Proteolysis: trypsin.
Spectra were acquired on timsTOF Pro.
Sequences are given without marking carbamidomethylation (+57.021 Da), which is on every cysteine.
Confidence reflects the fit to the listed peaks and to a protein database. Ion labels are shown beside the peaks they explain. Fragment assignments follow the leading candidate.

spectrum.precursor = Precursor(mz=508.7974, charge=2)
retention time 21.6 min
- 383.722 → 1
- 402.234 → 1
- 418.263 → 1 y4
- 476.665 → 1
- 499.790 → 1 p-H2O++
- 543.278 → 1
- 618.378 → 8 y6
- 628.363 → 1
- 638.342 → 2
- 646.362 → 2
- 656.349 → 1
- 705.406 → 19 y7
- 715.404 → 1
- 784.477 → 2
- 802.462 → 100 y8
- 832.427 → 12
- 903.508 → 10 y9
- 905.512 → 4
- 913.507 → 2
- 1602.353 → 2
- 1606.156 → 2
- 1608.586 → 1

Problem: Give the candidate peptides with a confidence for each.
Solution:
1. ITPSSLSALK	0.99

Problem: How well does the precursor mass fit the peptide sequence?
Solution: The computed m/z is 508.8030; the error is therefore -10.9 ppm.